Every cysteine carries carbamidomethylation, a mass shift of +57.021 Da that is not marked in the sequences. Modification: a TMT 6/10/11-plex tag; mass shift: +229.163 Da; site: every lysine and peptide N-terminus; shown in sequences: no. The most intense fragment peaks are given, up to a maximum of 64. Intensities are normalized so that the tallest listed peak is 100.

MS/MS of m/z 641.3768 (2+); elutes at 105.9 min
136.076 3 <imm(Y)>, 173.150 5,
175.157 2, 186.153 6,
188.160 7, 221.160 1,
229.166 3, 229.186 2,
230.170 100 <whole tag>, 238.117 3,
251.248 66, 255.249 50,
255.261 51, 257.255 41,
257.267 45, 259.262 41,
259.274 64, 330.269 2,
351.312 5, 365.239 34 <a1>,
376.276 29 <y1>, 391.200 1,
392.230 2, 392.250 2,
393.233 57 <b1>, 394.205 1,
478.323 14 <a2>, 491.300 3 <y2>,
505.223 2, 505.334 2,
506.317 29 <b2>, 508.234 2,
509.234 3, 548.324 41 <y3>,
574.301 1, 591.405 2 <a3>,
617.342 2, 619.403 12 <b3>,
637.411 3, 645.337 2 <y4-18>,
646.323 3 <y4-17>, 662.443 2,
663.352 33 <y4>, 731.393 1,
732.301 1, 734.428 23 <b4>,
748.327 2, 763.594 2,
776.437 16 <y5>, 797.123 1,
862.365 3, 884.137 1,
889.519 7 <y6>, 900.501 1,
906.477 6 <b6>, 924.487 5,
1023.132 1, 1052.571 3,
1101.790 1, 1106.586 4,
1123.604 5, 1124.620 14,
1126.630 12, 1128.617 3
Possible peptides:
1. YILN[+0.9840]GDK (very high)
Mods: deamidation on N4
Molecular formula: C53[13C]8H98N10[15N]2O17
Calculated monoisotopic mass: 1280.7382 Da
Error: +0.7 ppm
Explained intensity: 46%
Neutral mass: 1280.739 Da
Stretches of unproven order: none

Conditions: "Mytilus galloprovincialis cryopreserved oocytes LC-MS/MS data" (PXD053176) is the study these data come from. The sample derives from Mytilus galloprovincialis. The sample: material: oocytes; multiplexed conditions: seawater control, DMSO 1.5 M, ethylene glycol 1.5 M, each cryoprotectant with flash freezing or monitored slow freezing; fraction: 4. Enzymatic digestion was performed using trypsin. Mass spectrometer: LTQ Orbitrap Elite.